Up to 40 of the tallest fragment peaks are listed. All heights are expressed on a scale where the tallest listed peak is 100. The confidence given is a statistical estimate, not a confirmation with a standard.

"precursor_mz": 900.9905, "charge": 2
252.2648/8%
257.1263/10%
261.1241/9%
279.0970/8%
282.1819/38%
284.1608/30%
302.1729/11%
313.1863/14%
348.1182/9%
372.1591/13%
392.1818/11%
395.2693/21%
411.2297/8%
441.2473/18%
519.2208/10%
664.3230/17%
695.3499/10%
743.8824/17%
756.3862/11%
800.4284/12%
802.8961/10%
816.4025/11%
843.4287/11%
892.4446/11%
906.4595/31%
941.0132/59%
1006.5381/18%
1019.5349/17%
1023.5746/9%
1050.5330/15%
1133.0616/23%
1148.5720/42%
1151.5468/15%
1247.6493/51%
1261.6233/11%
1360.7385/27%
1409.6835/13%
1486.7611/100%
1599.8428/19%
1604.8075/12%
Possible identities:
1) ALQQIVEILESSDVTR (confidence 0.90)
Elemental formula: C77H133N21O28
Monoisotopic mass: 1799.9629 Da
Mass error: +2.0 ppm
Backbone bonds with an ion: 7 of 15
Protein match: Biotin carboxyl carrier protein of acetyl-CoA carboxylase (accB, Q1D0B8)
Protein's organism: Myxococcus xanthus
Cleavage: one end was not made by the enzyme
Order not fixed by the main ion series: A1-Q3, L9-E10, S11-R16
Interpreted peaks: b3 = 313.1863 | b4 = 441.2473 | y6 = 664.3230 | y14-NH3^2 = 800.4284 | y8 = 906.4595 | y9 = 1019.5349 | y10 = 1148.5720 | y11 = 1247.6493 | y12 = 1360.7385 | y14-NH3 = 1599.8428

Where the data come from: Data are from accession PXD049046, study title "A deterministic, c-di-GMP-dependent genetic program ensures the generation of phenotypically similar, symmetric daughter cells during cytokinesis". Sampled organism(s): Myxococcus xanthus. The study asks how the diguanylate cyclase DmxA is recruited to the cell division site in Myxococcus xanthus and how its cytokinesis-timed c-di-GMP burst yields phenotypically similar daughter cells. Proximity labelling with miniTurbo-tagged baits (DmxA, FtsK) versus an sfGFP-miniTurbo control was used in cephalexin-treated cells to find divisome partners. Recorded for this sample: material: cells; treatment: biotin 100 µM and cephalexin 35 µg/ml; time: 4 h; medium: 1% CTT liquid medium; extract: streptavidin enrichment of biotinylated proteins, on-bead tryptic digest. The digest was prepared with trypsin. Mass spectrometer Orbitrap Exploris 480, fragmentation HCD.